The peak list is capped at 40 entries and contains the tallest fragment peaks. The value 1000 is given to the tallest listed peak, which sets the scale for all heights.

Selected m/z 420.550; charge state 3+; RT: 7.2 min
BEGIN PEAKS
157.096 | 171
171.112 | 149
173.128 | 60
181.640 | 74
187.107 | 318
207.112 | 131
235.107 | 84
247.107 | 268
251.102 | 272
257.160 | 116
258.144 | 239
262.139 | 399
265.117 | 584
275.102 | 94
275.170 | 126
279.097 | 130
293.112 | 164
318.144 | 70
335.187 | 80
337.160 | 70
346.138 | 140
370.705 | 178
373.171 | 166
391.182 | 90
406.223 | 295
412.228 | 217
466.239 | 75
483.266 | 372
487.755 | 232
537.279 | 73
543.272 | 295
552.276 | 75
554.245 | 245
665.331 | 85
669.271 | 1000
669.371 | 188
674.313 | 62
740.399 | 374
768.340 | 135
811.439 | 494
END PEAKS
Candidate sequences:
#1 GVEYAAK[Carboxymethyl]AHQK	fair
Precursor neutral mass: 1258.628 Da
Interpreted peaks:
265.117: internal-EY-CO
811.439: y7
740.399: y6
483.266: y4
406.223: y7^2+
543.272: y9-H2O^2+
258.144: a3
487.755: y8^2+
412.228: y3
669.371: y5
370.705: y6^2+
157.096: b2
293.112: internal-EY
207.112: internal-YA-CO
275.170: y2
257.160: y2-H2O
275.102: internal-EY-H2O
235.107: internal-YA
335.187: y5^2+
466.239: y4-NH3
552.276: y9^2+
337.160: internal-AHQ

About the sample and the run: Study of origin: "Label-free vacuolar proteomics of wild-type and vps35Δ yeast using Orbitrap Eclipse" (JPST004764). Biological source: Saccharomyces cerevisiae. The enzyme used for digestion was trypsin. Instrument and fragmentation method: Orbitrap Eclipse, HCD.